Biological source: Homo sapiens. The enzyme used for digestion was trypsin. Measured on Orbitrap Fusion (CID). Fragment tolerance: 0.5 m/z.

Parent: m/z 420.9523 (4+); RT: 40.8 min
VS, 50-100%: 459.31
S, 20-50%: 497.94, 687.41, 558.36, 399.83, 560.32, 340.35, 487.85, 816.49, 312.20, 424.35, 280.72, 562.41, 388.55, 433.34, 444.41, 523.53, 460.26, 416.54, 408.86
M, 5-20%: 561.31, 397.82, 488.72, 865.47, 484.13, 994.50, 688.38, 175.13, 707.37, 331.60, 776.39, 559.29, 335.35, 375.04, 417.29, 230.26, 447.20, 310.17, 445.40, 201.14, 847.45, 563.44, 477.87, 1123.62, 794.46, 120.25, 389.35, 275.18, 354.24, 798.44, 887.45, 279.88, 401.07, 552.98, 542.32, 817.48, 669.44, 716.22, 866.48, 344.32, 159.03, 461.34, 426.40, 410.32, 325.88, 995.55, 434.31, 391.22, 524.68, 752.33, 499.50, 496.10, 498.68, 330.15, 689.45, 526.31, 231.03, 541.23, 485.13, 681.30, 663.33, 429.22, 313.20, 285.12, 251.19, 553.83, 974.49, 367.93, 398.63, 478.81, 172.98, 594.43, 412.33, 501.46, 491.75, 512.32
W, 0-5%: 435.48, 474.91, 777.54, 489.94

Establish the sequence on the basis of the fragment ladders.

Neutral precursor mass: 1679.780 Da, from m/z 420.9523 at charge 4+.

Beginning at water plus a proton (19.018), read the y ions from the C-terminus:
y1 175.13: +156.11 = R
y2 312.20: +137.07 = H
y3 459.31: +147.11 = F
y4 558.36: +99.05 = V
y5 687.41: +129.05 = E
y6 816.49: +129.08 = E
y7 887.45: +70.96 = A
y8 974.49: +87.04 = S
Step from the final y ion to the whole peptide (MH+): 706.30 = a gap of unknown composition

b-ion series, N-terminus onward, starting at 1.007 (a proton):
b2 251.19: +250.18 = a gap that could be H + L/I, or S + Y
b? 560.32: +309.13 = a gap of unknown composition
b? 707.37: +147.05 = F
b? 794.46: +87.09 = S
b? 865.47: +71.01 = A
b? 994.50: +129.03 = E
b? 1123.62: +129.12 = E

Result: [gap 250.18][gap 309.13]FSAEEVFHR, incomplete where a mass is shown.

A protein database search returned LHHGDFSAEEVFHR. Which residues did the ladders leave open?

The gap of 250.18 is LH, calculated 250.143.
The gap of 309.13 is HGD, calculated 309.107.
The peptide's calculated mass is 1679.780 Da.

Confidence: very strong
Matched peaks:
120.25  F immonium
175.13  y(1)
230.26  y(3)²⁺
251.19  b(2)
280.72  b(5)²⁺
312.20  y(2)
354.24  b(6)²⁺
397.82  b(7)²⁺
416.54  precursor-H2O⁴⁺
424.35  b(8)-H2O²⁺
433.34  b(8)²⁺
444.41  y(7)²⁺
459.31  y(3)
460.26  y(3) isotope
477.87  y(12)³⁺
487.85  y(8)²⁺
497.94  b(9)²⁺
523.53  y(13)³⁺
542.32  b(5)-H2O
558.36  y(4)
559.29  y(4) isotope
560.32  b(5)
562.41  b(10)²⁺
669.44  y(5)-H2O
687.41  y(5)
688.38  y(5) isotope
707.37  b(6)
776.39  b(7)-H2O
777.54  b(7)-H2O isotope
794.46  b(7)
798.44  y(6)-H2O
816.49  y(6)
817.48  y(6) isotope
847.45  b(8)-H2O
865.47  b(8)
866.48  b(8) isotope
887.45  y(7)
974.49  y(8)
994.50  b(9)
995.55  b(9) isotope
1123.62  b(10)